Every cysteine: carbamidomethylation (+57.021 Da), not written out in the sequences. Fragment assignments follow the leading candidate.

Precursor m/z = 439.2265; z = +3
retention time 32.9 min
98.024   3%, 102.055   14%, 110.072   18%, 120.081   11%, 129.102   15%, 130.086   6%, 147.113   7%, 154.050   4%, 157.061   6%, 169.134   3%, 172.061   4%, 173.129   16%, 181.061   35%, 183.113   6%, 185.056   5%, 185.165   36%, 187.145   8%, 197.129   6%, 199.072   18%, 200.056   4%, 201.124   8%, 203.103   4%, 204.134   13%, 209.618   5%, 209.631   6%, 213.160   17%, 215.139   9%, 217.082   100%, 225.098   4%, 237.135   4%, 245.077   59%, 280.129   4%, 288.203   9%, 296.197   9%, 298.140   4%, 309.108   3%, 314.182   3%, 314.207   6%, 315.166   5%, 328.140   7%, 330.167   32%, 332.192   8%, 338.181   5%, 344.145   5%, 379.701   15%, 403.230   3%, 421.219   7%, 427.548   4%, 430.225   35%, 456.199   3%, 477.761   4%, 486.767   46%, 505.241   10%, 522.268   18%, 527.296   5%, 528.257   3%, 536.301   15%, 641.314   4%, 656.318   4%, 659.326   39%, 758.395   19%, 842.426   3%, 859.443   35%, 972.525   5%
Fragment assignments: 217.082 a2+ | 245.077 b2+ | 486.767 y8++ | 659.326 y5+ | 185.165 int VL-CO | 430.225 y7++ | 859.443 y7+ | 330.167 y5++ | 758.395 y6+ | 522.268 y4+ | 110.072 imm H | 213.160 int VL | 173.129 int TV-CO | 379.701 y6++ | 536.301 y9++ | 129.102 y1-H2O+ | 102.055 imm E | 204.134 y2+ | 505.241 y4-NH3+ | 296.197 int VLT-H2O | 215.139 int LT | 332.192 y3+ | 201.124 int TV | 187.145 int LT-CO | 147.113 y1+ | 328.140 int HW[+3.9949] | 421.219 y7-H2O++ | 314.207 int VLT | 197.129 int LT-H2O | 183.113 int TV-H2O | 130.086 y1-NH3+ | 315.166 y3-NH3+ | 344.145 b3+ | 527.296 y9-H2O++ | 972.525 y8+ | 338.181 int TVH | 477.761 y8-H2O++ | 237.135 int VH | 528.257 int TVHW[+3.9949] | 456.199 int HW[+3.9949]Q | 314.182 y3-H2O+
Interpretation: DEVLTVHW[+3.9949]QGK (90%)
Mods: oxidation to kynurenine on W8; Molecular formula: C58H90N16O19; Mass error: +0.6 ppm; Matched intensity: 82%; Bonds covered: 9 of 10; Protein: Hypothetical membrane associated protein (H16_A2637, Q0K8F2); Taxon: Cupriavidus necator; Observed mass: 1314.658 Da

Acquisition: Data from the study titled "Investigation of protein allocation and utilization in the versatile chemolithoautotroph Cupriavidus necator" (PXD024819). The sample was taken from Cupriavidus necator H16. Experimental condition: strain: H16 (DSM 428); genome: GCA_000009285.2; material: whole cells; setting: chemostat steady state; medium: minimal medium, ammonium limitation (fructose carbon source); dilution rate: 0.25 per hour. Proteins were cut into peptides with trypsin. Instrument: Q Exactive HF, HCD.